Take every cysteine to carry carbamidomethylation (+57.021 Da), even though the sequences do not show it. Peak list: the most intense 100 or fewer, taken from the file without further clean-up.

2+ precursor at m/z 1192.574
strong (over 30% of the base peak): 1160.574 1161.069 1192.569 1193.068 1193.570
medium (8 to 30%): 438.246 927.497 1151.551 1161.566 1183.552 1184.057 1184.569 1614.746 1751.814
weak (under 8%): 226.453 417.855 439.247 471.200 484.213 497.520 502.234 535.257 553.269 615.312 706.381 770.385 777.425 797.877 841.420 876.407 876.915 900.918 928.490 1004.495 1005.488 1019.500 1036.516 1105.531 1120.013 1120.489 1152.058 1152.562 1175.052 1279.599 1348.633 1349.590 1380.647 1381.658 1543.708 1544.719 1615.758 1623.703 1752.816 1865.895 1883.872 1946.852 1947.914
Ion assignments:
438.246 y4
439.247 y4 isotope
502.234 b5-H2O
535.257 y5-H2O
553.269 y5
615.312 b6-H2O
770.385 b7
777.425 b8-CH4SO
841.420 b8
876.407 y15++
876.915 y15++ isotope
1036.516 y9
1105.531 b10
1151.551 y10
1152.562 y10 isotope
1160.574 parent-CH4SO++
1161.069 parent-CH4SO++ isotope
1161.566 parent-CH4SO++ 2nd isotope
1183.552 parent-H2O++
1184.057 parent-H2O++ isotope
1192.569 parent++
1193.068 parent++ isotope
1193.570 parent++ 2nd isotope
1279.599 y11
1380.647 y12
1381.658 y12 isotope
1543.708 y13
1544.719 y13 isotope
1614.746 y14
1615.758 y14 isotope
1751.814 y15
1752.816 y15 isotope
1947.914 y17-H2O
Proposed peptides:
* GLM[Oxidation]TTIHAYTQDQNLQDGPHK	90%
Modifications: oxidation on M3
Molecular formula: C101H158N30O35S
Backbone bonds with an ion: 9 of 20
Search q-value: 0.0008
Observed mass: 2383.133 Da

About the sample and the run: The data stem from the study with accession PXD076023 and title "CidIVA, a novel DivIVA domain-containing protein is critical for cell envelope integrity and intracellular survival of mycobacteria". Sample details: organism: Mycobacterium smegmatis; material: cell lysate immunoprecipitate; treatment: anti-FLAG pull-down; time: 12 h growth. The protease used was trypsin. For these measurements the instrument was orbitrap and fragmentation was done by HCD.